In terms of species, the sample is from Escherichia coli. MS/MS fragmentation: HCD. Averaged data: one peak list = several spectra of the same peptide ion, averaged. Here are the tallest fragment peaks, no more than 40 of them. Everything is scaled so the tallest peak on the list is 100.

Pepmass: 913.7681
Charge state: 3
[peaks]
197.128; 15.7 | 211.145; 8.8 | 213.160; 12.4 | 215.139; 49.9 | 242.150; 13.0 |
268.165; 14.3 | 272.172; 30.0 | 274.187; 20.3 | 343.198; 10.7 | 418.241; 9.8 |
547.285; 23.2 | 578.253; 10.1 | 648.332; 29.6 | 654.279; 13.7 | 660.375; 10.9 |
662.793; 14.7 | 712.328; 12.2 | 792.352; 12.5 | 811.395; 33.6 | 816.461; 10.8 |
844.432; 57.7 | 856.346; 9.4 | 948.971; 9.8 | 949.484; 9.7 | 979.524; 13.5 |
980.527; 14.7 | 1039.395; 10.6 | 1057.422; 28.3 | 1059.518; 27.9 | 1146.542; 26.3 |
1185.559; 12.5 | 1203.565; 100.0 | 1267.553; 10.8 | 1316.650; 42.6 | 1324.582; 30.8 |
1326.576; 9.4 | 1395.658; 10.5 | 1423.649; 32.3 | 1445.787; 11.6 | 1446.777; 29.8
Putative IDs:
1. YRYEEDNSPLGVIGSFTYTEK(+27.99)SR: high
Modifications: formylation on K21 | Formula: C121H179N31O42 | Explained intensity: 60%
Peak annotations: 418.24 [y3] | 547.29 [y4] | 648.33 [y5] | 811.40 [y6] | 1059.52 [y8] | 1146.54 [y9] | 1203.57 [y10] | 1316.65 [y11] | 856.35 [b6] | 1057.42 [b8] | 1267.55 [b10] | 1324.58 [b11] | 662.79 [b11++] | 1423.65 [b12] | 712.33 [b12++] | 1185.56 [y10-H2O] | 654.28 [b11-NH3++] | 1395.66 [a12] | 211.15 [PL internal] | 213.16 [VI internal] | 268.17 [PLG internal] | 578.25 [RYEE internal]